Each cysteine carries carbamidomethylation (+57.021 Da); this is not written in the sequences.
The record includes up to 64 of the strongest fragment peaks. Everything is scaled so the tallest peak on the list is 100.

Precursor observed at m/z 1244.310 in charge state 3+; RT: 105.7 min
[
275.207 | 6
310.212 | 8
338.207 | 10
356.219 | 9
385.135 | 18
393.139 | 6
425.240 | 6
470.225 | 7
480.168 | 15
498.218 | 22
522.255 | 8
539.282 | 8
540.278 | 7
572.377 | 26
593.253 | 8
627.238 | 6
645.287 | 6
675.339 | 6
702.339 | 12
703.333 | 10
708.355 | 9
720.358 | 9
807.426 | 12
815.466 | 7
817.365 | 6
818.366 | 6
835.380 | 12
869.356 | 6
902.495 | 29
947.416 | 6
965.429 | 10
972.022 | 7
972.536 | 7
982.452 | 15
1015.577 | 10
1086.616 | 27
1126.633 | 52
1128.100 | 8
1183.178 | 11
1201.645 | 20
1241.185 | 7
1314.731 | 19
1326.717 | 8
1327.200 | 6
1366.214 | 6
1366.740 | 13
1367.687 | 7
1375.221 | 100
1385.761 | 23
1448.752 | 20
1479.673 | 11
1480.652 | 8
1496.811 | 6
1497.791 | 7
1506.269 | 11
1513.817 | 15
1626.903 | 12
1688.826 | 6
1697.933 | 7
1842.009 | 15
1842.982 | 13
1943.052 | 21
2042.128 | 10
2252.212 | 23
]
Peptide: ELLSNYDFPGDDIPIVTGSALQALDAISNEPSIKK
Reliability: 99%
Molecular formula: C166H264N40O57 | Explained intensity: 81% | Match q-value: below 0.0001 | Observed mass: 3729.908 Da
Peak labels: y2 at 275.207, y5 at 572.377, y7 at 815.466, y8 at 902.495, y9 at 1015.577, y10 at 1086.616, y11 at 1201.645, y12 at 1314.731, y13 at 1385.761, y14 at 1513.817, y15 at 1626.903, y16 at 1697.933, y18 at 1842.009, y19 at 1943.052, y19++ at 972.022, y20 at 2042.128, y22 at 2252.212, y22++ at 1126.633, y23++ at 1183.178, y26++ at 1326.717, y27++ at 1375.221, y28++ at 1448.752, y29++ at 1506.269, b3 at 356.219, b6 at 720.358, b7 at 835.380, b8 at 982.452, b13 at 1479.673, y14-NH3 at 1496.811, y27-H2O++ at 1366.214, y27-NH3++ at 1366.740, y29-NH3++ at 1497.791, b3-H2O at 338.207, b4-H2O at 425.240, b5-H2O at 539.282, b6-H2O at 702.339, b6-NH3 at 703.333, b7-H2O at 817.365, b7-NH3 at 818.366, b8-NH3 at 965.429, PIV internal at 310.212, PGDD internal at 385.135, NYD internal at 393.139, PGDDI internal at 498.218

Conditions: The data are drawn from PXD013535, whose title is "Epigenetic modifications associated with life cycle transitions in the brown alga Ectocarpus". Taxon: Ectocarpus siliculosus. Histones acid-extracted from isolated nuclei, TCA-precipitated, separated on 14% SDS-PAGE; bands excised and digested with trypsin/LysC (or chymotrypsin, ArgC, elastase); nanoLC-MS/MS on Q Exactive HF-X or TripleTOF 6600, Mascot search. The sample: strain: Ec32; material: histones from isolated nuclei; extract: acid-extracted histones, SDS-PAGE gel band, protease digest. Cleaved with trypsin. Run on Q Exactive HF-X, fragmented with HCD.